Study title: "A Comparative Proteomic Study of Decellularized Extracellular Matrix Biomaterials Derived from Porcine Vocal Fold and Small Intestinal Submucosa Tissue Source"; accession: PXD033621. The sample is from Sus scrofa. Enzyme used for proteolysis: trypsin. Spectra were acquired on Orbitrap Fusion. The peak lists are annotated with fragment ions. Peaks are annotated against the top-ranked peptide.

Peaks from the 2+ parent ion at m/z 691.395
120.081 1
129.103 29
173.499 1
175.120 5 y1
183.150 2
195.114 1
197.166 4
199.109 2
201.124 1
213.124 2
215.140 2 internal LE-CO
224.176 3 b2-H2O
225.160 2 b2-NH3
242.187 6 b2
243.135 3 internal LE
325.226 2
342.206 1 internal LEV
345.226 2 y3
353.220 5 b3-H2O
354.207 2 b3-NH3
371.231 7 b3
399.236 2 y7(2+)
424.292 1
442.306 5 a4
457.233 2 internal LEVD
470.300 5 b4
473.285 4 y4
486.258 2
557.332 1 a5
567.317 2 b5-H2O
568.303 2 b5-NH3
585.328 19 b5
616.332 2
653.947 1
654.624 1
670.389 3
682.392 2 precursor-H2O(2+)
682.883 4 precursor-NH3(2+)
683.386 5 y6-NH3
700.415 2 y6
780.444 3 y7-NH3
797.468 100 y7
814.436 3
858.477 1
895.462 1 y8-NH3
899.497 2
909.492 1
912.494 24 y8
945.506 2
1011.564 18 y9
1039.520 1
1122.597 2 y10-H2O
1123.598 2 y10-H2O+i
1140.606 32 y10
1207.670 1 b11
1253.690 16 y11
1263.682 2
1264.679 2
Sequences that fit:
#1 KLEVDPNIQAVR (prob. 99%)
Mods: none
Elemental formula: C60H104N18O19
Monoisotopic mass: 1380.7725 Da
Explained intensity: 81%
Bond coverage: 9 of 11
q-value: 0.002
Neutral mass: 1380.775 Da
Termini: one end was not made by the enzyme
Order not shown by the fragments: N7-I8, A10-V11